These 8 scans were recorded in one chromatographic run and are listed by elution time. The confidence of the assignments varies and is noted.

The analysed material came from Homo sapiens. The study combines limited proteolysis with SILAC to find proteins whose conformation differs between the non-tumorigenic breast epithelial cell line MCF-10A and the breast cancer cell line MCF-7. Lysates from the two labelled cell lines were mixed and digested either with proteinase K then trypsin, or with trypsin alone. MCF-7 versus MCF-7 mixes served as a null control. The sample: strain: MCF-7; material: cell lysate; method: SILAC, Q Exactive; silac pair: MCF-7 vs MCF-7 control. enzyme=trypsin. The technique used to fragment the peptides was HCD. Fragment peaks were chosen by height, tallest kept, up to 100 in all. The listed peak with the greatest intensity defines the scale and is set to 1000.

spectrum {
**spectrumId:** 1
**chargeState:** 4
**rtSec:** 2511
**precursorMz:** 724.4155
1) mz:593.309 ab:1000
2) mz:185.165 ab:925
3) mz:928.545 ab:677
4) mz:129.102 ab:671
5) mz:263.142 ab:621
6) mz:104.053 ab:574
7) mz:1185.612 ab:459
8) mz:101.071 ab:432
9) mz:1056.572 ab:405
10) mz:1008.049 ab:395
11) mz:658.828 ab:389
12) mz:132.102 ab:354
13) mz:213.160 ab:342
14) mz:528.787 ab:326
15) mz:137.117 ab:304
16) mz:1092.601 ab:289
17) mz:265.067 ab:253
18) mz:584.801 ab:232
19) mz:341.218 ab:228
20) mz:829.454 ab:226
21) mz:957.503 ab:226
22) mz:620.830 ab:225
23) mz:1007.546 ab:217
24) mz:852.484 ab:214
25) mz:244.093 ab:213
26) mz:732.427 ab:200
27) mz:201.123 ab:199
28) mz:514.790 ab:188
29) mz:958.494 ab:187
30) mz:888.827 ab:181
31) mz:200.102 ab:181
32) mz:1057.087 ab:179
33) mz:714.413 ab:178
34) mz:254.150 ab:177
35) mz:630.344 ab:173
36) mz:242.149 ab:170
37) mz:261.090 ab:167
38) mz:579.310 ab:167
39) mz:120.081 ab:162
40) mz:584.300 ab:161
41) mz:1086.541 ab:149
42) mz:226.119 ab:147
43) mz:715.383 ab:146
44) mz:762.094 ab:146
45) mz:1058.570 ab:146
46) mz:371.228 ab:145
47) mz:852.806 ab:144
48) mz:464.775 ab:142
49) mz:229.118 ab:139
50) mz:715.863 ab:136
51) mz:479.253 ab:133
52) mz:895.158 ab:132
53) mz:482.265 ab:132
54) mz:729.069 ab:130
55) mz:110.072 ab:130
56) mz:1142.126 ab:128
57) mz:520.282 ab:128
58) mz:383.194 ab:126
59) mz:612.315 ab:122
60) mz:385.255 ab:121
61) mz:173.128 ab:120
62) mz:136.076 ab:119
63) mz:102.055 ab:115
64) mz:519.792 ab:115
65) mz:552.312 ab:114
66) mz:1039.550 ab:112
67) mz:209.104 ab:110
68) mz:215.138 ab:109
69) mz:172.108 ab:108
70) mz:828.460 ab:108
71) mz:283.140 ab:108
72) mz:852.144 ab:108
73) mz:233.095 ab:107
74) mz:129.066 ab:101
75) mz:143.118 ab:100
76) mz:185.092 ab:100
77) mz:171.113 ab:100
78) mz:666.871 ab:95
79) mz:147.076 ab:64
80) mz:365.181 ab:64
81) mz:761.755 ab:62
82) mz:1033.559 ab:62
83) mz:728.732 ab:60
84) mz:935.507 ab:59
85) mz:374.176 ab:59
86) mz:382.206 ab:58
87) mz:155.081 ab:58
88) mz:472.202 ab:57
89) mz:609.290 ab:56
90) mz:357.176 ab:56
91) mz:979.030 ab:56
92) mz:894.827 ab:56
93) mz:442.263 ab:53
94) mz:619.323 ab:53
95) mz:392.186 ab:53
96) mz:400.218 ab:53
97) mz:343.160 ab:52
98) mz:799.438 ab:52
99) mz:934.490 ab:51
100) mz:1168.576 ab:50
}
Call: VLQATVVAVGSGSKGKGGEIQPVSVKVGDK
Certainty: very likely, 90%
Peak identities: {"y7": 732.43, "y9 +PV": 928.55, "y9²⁺": 464.78, "y16²⁺": 799.44, "y19²⁺ +GSK": 935.51, "y20²⁺ +S": 979.03, "y21²⁺ +G": 1007.55, "y22²⁺ +V": 1057.09, "y23²⁺ +A": 1092.60, "y23³⁺": 728.73, "y24²⁺ +V": 1142.13, "y24³⁺": 761.76, "y26³⁺ +TV": 828.46, "y27³⁺ +A": 852.14, "y28³⁺ +Q": 894.83, "b2 +VL": 213.16, "b3 +Q": 341.22, "y1-H2O": 129.10, "y4-H2O": 400.22, "y7-H2O": 714.41, "y10-H2O²⁺": 519.79, "y10-NH3²⁺": 520.28, "a2": 185.17, "internal GGE": 244.09, "internal GGEI": 357.18, "internal ATVV": 371.23, "imm Q": 101.07, "imm E": 102.06, "y23³⁺ 13C": 729.07, "y24³⁺ 13C": 762.09, "y27³⁺ 13C": 852.48, "y28³⁺ 13C": 895.16, "y21²⁺ 13C": 1008.05}

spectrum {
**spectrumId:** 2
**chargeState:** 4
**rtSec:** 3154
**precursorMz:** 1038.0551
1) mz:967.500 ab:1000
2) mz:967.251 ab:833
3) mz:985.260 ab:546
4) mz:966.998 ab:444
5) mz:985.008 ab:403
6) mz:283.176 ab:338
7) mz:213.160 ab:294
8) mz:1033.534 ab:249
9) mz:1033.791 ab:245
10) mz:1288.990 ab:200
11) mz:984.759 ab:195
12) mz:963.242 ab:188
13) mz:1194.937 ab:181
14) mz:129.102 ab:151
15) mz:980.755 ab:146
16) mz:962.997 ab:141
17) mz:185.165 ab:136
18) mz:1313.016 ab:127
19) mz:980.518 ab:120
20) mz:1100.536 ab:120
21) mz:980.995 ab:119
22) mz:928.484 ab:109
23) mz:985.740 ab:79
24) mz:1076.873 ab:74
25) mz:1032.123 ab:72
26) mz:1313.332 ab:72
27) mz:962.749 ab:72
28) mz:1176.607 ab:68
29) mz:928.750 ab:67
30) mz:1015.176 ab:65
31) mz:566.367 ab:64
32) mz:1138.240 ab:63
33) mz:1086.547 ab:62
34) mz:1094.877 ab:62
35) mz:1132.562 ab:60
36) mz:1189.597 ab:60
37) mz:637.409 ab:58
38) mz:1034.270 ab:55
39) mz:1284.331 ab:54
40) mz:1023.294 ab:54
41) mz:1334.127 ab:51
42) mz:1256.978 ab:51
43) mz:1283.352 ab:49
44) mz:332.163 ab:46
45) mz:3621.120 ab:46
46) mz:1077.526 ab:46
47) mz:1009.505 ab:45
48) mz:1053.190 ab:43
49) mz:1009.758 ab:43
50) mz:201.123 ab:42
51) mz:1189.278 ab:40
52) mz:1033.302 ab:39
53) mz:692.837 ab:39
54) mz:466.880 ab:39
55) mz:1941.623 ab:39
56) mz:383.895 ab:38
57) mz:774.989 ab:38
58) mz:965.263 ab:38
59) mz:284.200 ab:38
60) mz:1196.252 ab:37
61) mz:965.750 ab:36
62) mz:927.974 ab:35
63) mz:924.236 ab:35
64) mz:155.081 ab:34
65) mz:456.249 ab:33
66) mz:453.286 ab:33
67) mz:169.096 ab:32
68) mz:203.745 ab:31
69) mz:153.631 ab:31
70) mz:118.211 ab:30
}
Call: IVAPGKGILAADESTGSIAKRLQSIGTENTEENRRFYR at M+1
Certainty: toss-up, 60%
Peak identities: {"y6²⁺": 456.25, "y10²⁺": 692.84, "y27³⁺": 1053.19, "y28³⁺ +A": 1076.87, "y29³⁺ +A": 1100.54, "y30³⁺ +L": 1138.24, "y32³⁺ +GI": 1194.94, "y35³⁺ +PGK": 1288.99, "y35⁴⁺": 967.00, "y36⁴⁺ +A": 984.76, "b2 +IV": 213.16, "b3 +A": 284.20, "b6 +PGK": 566.37, "a2": 185.17, "precursor-H2O⁴⁺": 1033.30, "precursor-NH3⁴⁺": 1033.53, "y35⁴⁺ 13C": 967.25, "y35⁴⁺ 13C2": 967.50, "y36⁴⁺ 13C": 985.01, "y36⁴⁺ 13C2": 985.26, "precursor-NH3⁴⁺ 13C": 1033.79}

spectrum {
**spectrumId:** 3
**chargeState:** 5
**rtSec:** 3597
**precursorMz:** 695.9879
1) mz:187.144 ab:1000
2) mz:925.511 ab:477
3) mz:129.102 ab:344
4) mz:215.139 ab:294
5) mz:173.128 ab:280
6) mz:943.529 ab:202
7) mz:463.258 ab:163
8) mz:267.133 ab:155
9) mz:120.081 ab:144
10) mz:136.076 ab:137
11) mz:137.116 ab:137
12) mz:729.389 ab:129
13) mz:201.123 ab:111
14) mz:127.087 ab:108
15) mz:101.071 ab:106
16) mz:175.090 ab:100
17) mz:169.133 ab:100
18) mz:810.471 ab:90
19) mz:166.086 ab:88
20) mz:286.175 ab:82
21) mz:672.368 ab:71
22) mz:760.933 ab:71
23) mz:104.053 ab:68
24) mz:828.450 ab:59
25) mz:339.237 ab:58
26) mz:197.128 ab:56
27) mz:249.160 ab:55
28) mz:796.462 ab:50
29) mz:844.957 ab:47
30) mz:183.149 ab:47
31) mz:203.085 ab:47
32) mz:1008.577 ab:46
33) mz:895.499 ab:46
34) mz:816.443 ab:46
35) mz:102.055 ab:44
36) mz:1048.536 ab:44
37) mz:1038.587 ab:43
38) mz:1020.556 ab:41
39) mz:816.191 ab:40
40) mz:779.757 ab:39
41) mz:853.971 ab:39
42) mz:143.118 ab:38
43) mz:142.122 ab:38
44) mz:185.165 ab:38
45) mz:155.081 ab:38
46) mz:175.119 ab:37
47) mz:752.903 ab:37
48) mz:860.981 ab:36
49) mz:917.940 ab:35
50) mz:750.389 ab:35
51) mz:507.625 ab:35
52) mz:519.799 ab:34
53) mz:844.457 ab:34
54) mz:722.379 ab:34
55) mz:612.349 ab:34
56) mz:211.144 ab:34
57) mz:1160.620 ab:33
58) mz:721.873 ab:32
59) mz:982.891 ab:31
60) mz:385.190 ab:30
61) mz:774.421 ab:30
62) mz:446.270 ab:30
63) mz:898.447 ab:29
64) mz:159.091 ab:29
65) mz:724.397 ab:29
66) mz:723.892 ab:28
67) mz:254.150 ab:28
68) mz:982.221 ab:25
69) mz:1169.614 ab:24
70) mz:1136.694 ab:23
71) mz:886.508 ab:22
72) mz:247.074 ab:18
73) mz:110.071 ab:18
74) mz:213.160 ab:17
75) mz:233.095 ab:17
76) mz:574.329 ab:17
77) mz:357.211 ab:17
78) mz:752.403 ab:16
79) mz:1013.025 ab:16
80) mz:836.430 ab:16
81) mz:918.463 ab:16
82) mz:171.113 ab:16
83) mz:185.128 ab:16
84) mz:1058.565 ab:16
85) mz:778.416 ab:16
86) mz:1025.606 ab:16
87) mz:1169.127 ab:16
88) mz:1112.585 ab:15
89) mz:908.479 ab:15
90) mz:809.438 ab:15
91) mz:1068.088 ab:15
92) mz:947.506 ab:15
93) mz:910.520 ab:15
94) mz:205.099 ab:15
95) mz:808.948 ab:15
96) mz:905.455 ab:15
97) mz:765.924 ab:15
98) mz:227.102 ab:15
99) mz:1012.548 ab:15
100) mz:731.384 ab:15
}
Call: TIAMDGTEGLVRGQKVLDSGAPIKIPVGPETLGR
Certainty: very likely, 90%
Peak identities: {"y1 +R": 175.12, "y4 +TLG": 446.27, "y6 +PE": 672.37, "y7 +G": 729.39, "y8 +V": 828.45, "y9 +P": 925.51, "y9²⁺": 463.26, "y10 +I": 1038.59, "y10²⁺": 519.80, "y16²⁺": 796.46, "y17²⁺ +D": 853.97, "y18²⁺ +L": 910.52, "y26³⁺": 886.51, "y29³⁺ +GTE": 982.22, "y30³⁺ +D": 1020.56, "b2 +TI": 215.14, "b3 +A": 286.18, "y9-NH3": 908.48, "y17-H2O²⁺": 844.96, "b2-H2O": 197.13, "a2": 187.14, "internal GP-CO": 127.09, "internal GL-CO": 143.12, "internal GP": 155.08, "internal GL": 171.11, "internal AM-CO": 175.09, "internal PI-CO": 183.15, "internal IA": 185.13, "internal LV-CO": 185.17, "internal AM": 203.09, "internal PI": 211.14, "internal LV": 213.16, "internal PE": 227.10, "internal MD": 247.07, "internal PVG": 254.15, "internal PIK": 339.24, "imm Q": 101.07, "imm E": 102.06, "imm M": 104.05}

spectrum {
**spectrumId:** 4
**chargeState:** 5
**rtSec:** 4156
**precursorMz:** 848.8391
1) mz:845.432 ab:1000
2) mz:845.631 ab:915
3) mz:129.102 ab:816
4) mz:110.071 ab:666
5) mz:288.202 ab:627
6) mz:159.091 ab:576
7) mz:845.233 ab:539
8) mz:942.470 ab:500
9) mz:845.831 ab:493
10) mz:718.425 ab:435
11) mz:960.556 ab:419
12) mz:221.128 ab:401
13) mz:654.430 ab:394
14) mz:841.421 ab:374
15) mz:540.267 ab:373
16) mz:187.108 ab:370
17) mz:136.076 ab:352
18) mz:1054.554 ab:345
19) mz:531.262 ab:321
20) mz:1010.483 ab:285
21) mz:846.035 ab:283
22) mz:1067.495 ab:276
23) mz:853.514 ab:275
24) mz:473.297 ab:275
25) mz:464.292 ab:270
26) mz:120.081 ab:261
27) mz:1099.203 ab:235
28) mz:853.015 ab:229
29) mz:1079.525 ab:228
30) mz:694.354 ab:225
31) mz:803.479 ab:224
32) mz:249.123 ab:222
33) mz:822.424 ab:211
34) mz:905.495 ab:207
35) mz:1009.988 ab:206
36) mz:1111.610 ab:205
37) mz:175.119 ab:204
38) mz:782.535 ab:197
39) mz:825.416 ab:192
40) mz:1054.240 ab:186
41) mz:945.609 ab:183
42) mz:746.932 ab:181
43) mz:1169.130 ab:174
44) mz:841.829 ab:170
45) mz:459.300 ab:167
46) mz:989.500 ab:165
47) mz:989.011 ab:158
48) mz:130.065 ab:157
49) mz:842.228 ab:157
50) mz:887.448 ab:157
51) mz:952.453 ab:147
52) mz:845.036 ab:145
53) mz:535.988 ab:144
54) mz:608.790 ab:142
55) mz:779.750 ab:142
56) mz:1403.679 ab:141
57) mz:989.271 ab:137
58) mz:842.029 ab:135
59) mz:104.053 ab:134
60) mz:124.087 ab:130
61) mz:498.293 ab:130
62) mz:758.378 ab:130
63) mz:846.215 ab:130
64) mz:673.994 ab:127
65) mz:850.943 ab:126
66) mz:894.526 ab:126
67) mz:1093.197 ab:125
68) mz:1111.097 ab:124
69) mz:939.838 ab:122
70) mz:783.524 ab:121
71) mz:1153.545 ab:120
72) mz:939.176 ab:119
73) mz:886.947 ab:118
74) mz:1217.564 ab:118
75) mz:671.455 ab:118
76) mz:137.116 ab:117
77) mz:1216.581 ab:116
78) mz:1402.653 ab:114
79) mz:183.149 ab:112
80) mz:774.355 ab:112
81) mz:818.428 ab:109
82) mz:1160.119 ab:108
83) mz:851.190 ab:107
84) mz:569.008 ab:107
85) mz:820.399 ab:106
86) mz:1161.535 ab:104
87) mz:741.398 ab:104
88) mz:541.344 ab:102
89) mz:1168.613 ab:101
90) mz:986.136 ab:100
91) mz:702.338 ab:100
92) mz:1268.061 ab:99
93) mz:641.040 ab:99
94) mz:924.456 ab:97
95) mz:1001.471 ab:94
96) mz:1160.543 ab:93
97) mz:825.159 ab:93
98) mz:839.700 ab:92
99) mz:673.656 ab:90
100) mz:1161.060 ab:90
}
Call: RGILTLKYPIEHGIITNWDDMEKIWHHTFYNELR at M+1
Certainty: very likely, 90%
Peak identities: {"y1 +R": 175.12, "y2 +L": 288.20, "y5 +YNE": 694.35, "y6 +F": 841.42, "y7 +T": 942.47, "y8 +H": 1079.53, "y8²⁺": 540.27, "y9 +H": 1216.58, "y9²⁺": 608.79, "y10 +W": 1402.65, "y11²⁺ +I": 758.38, "y12²⁺ +K": 822.42, "y13²⁺ +E": 886.95, "y14²⁺ +M": 952.45, "y15²⁺ +D": 1009.99, "y15³⁺": 673.66, "y16²⁺ +D": 1067.50, "y17²⁺ +W": 1160.54, "y18²⁺ +N": 1217.56, "y19²⁺ +T": 1268.06, "b5": 541.34, "b6 +L": 654.43, "b7 +K": 782.54, "b8²⁺ +Y": 473.30, "b15²⁺": 853.02, "b15³⁺": 569.01, "b17²⁺ +TN": 960.56, "b19²⁺ +WD": 1111.10, "b20²⁺ +D": 1168.61, "y7-H2O": 924.46, "y8-H2O²⁺": 531.26, "y15-NH3²⁺": 1001.47, "b8-H2O²⁺": 464.29, "b16-H2O²⁺": 894.53, "b20-NH3²⁺": 1160.12, "precursor-H2O⁵⁺": 845.04, "precursor-NH3⁵⁺": 845.23, "internal TF-CO": 221.13, "internal TF": 249.12, "imm M": 104.05, "imm H": 110.07, "imm F": 120.08, "imm Y": 136.08, "imm W": 159.09, "y15³⁺ 13C": 673.99, "precursor-NH3⁵⁺ 13C": 845.43, "precursor-NH3⁵⁺ 13C2": 845.63, "precursor-NH3⁵⁺ 13C3": 845.83, "b15²⁺ 13C": 853.51, "y13²⁺ 13C": 887.45, "y15²⁺ 13C": 1010.48}

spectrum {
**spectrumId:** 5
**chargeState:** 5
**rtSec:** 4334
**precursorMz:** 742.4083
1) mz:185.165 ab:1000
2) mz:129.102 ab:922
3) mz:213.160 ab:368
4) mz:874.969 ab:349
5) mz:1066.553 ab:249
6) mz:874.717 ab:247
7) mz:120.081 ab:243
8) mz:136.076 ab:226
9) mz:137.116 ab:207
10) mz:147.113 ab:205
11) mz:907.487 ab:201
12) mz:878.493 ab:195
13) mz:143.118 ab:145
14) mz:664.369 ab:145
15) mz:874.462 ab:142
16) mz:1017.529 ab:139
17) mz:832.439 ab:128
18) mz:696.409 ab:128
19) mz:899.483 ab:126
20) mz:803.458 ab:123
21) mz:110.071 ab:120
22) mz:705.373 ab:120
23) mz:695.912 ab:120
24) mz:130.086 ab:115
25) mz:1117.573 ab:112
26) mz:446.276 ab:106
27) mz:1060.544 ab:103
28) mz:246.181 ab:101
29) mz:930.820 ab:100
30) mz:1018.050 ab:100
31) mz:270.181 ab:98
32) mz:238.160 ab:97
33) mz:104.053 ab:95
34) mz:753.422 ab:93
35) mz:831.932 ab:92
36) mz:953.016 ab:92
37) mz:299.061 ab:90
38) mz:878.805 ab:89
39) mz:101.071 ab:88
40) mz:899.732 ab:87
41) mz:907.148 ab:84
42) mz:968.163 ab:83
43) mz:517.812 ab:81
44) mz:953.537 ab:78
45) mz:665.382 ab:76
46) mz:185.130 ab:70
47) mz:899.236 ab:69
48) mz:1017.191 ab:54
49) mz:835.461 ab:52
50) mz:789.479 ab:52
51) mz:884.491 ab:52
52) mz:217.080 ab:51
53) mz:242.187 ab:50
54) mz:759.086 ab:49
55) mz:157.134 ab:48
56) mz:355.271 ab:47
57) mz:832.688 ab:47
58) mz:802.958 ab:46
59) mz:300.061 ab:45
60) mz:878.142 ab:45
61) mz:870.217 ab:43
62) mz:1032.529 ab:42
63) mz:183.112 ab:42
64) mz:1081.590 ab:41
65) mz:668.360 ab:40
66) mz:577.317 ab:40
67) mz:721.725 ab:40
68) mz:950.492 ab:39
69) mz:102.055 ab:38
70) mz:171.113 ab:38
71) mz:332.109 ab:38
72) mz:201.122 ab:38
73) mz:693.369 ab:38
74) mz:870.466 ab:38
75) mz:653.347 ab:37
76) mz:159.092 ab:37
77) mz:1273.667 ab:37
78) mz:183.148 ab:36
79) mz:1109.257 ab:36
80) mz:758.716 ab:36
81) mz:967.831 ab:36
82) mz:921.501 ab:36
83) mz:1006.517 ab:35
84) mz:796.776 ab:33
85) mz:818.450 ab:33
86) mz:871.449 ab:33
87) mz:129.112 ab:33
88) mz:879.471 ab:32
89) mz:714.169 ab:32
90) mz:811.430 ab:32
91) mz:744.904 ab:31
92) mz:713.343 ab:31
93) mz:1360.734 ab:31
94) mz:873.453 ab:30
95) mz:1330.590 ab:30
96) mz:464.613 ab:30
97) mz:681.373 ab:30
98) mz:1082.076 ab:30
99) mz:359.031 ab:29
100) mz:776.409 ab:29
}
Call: LVGLKFMQASEDLLKEHYVDLKDRPFFAGLVK at M+1
Certainty: very likely, 90%
Peak identities: {"y1 +K": 147.11, "y2 +V": 246.18, "y9²⁺": 517.81, "y12²⁺ +LKD": 695.91, "y13²⁺ +D": 753.42, "y14²⁺ +V": 802.96, "y15²⁺ +Y": 884.49, "y16²⁺ +H": 953.02, "y17²⁺ +E": 1017.53, "y18²⁺ +K": 1081.59, "y19³⁺ +L": 759.09, "y20³⁺ +L": 796.78, "y22³⁺ +ED": 878.14, "y23³⁺ +S": 907.15, "y24³⁺ +A": 930.82, "y26³⁺ +MQ": 1017.19, "b2 +LV": 213.16, "b3 +G": 270.18, "b7": 789.48, "y1-H2O": 129.10, "y1-NH3": 130.09, "y13-NH3²⁺": 744.90, "a2": 185.17, "a3": 242.19, "internal SED": 332.11, "internal LLK": 355.27, "internal GLKF": 446.28, "imm Q": 101.07, "imm E": 102.06, "imm M": 104.05, "imm H": 110.07, "imm F": 120.08, "imm R": 129.11, "imm Y": 136.08, "y12²⁺ 13C": 696.41, "y14²⁺ 13C": 803.46, "y23³⁺ 13C": 907.49}

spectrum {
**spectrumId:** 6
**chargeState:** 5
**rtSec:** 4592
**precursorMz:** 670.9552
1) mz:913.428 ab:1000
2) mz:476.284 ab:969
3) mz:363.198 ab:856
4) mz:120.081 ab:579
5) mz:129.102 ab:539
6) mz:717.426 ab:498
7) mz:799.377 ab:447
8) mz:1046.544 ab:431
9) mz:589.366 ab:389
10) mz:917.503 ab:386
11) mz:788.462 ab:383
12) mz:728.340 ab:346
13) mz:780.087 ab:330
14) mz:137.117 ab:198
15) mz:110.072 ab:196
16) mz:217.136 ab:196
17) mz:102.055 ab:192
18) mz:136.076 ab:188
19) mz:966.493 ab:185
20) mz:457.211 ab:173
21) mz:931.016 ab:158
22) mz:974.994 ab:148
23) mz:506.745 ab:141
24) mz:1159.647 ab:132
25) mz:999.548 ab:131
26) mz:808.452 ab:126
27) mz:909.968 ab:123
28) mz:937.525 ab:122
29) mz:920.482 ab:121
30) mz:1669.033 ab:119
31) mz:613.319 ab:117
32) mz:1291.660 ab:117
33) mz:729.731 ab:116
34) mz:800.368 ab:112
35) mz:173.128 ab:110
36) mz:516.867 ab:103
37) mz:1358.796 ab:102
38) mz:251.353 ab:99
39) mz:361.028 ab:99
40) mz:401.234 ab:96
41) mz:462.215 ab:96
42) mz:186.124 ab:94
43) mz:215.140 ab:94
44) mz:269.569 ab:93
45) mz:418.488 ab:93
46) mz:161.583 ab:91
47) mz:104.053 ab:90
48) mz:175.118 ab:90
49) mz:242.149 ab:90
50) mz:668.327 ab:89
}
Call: IMRPDDANVAGNVHGGTILKMIEEAGAIISTR at M+1
Certainty: very likely, 90%
Peak identities: {"y1 +R": 175.12, "y3 +ST": 363.20, "y4 +I": 476.28, "y5 +I": 589.37, "y7 +GA": 717.43, "y8 +A": 788.46, "y9 +E": 917.50, "y10 +E": 1046.54, "y11 +I": 1159.65, "y23³⁺": 780.09, "b3 +IMR": 401.23, "b5 +PD": 613.32, "b6 +D": 728.34, "b7 +A": 799.38, "b8 +N": 913.43, "b8²⁺": 457.21, "b9²⁺ +V": 506.75, "b19²⁺": 966.49, "b13-H2O²⁺": 668.33, "a2": 217.14, "internal TI": 215.14, "internal GAI": 242.15, "imm E": 102.06, "imm M": 104.05, "imm H": 110.07}

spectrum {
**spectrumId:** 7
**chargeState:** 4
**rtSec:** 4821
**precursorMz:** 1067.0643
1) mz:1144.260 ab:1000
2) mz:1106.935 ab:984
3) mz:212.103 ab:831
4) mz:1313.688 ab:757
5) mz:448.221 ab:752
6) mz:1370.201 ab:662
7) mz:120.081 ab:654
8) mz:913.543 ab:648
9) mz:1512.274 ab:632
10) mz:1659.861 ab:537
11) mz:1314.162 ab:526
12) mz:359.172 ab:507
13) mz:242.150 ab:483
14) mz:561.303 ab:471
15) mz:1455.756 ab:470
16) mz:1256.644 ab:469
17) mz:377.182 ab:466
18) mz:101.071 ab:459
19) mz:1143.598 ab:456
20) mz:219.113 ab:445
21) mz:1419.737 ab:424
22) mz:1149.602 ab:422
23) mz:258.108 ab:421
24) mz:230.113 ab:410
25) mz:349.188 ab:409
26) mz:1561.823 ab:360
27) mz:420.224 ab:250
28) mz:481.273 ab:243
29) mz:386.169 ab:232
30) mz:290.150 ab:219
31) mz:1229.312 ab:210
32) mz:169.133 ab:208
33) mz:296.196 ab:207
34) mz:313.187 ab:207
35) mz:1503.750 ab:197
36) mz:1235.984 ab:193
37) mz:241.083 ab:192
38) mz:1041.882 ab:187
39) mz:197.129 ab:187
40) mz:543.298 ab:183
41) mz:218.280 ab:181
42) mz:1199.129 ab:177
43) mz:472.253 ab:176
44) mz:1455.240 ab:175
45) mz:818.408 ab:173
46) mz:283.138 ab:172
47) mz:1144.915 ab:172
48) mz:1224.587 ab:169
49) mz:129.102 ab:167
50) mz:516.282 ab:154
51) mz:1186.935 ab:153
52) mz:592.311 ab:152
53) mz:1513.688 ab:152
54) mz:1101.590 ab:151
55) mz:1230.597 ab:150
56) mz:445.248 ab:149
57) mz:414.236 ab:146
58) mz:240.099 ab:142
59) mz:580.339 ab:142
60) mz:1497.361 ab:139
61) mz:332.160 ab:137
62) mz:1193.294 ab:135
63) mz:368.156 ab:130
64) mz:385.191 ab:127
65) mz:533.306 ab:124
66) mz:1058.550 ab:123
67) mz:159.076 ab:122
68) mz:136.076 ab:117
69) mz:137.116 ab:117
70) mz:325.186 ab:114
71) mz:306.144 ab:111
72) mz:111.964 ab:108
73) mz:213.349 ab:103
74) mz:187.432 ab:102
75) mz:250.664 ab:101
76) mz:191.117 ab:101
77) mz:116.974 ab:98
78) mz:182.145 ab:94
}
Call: ASAFALQEQPVVNAVIDDTTKEVVYRDYIDISVAVATPR at M+1
Certainty: very likely, 90%
Peak identities: {"y9": 913.54, "y13": 1419.74, "y23²⁺": 1313.69, "y24²⁺ +I": 1370.20, "y26²⁺ +AV": 1455.24, "y27²⁺ +N": 1512.27, "y28²⁺ +V": 1561.82, "y30²⁺ +PV": 1659.86, "y30³⁺": 1106.94, "y31³⁺ +Q": 1149.60, "b2 +AS": 159.08, "b3 +A": 230.11, "b4 +F": 377.18, "b5 +A": 448.22, "b6 +L": 561.30, "b8 +QE": 818.41, "y27-NH3²⁺": 1503.75, "b3-H2O": 212.10, "b4-H2O": 359.17, "b6-H2O": 543.30, "a4": 349.19, "a5": 420.22, "a6": 533.31, "internal PV-CO": 169.13, "internal AF-CO": 191.12, "internal PV": 197.13, "internal AF": 219.11, "internal QE-H2O": 240.10, "internal LQ": 242.15, "internal QE": 258.11, "internal AFA": 290.15, "internal PVV": 296.20, "internal SAF": 306.14, "internal ALQ": 313.19, "internal QPV": 325.19, "internal QEQ-H2O": 368.16, "internal QEQ": 386.17, "imm Q": 101.07, "imm F": 120.08, "imm Y": 136.08}

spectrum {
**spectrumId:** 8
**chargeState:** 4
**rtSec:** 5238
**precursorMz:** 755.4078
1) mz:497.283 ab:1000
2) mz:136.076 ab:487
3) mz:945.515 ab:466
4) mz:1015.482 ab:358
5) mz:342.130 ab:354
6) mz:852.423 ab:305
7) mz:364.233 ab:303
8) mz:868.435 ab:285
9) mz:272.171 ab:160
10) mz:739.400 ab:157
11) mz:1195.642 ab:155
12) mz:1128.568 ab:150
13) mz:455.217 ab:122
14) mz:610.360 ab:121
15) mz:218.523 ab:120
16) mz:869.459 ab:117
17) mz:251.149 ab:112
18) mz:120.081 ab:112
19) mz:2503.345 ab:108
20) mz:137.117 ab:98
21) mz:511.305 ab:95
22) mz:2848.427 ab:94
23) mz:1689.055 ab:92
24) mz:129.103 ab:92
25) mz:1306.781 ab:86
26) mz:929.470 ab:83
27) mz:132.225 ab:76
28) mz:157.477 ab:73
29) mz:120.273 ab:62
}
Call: LHLFPDEYIPEDILKNLVEELPQPR at M+1
Certainty: very likely, 90%
Peak identities: {"y2 +PR": 272.17, "y4 +PQ": 497.28, "y5 +L": 610.36, "y6 +E": 739.40, "y16²⁺": 945.52, "b2 +LH": 251.15, "b3 +L": 364.23, "b4 +F": 511.31, "b7 +PDE": 852.42, "b8 +Y": 1015.48, "b9 +I": 1128.57, "internal PDE": 342.13, "imm F": 120.08, "imm Y": 136.08}